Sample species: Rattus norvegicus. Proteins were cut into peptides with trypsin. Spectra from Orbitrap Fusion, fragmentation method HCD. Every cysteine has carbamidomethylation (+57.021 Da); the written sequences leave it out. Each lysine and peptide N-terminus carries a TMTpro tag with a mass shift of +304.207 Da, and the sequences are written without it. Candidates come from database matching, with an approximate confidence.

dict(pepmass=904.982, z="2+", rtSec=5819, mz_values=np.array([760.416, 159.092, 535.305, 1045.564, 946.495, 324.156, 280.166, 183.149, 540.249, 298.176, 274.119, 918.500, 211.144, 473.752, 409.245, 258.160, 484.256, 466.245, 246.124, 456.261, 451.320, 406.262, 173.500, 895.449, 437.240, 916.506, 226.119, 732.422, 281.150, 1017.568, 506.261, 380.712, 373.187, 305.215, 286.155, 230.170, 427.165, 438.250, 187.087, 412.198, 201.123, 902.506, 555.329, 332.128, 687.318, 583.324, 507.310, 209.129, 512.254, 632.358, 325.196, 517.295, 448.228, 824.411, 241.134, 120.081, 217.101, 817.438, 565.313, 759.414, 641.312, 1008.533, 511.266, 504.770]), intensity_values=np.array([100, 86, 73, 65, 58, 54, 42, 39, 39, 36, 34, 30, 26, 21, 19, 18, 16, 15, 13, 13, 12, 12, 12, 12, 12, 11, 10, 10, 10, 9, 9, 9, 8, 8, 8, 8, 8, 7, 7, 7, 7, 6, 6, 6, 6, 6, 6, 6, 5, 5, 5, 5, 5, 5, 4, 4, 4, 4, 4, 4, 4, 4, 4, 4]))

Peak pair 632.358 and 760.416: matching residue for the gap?
The step is 128.058; glutamine (Q) has residue mass 128.059 and matches it.

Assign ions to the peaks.
159.092	imm(W)
280.166	internal-PIS-H2O
281.150	y2
298.176	internal-PIS
305.215	intact tag
373.187	internal-SWV
406.262	b1
412.198	internal-PQW
484.256	internal-PISW
507.310	a2
511.266	internal-PQWV
517.295	b2-H2O
535.305	b2
583.324	internal-PISWV
632.358	b3
732.422	a4
760.416	b4
918.500	a5
946.495	b5
1017.568	a6
1045.564	b6

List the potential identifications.
TEPQWVPISWVY, probability 0.99

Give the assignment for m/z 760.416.
m/z 760.416 is labelled b4, which refers to the first 4 residues (TEPQ), charge 1+.

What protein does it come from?
Protein associated with LIN7 2, MAGUK p55 family member (Pals2, B5DFE0), residues 555 to 566.

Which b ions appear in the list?
b1, b2, b3, b4, b5 and b6.

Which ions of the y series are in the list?
y2.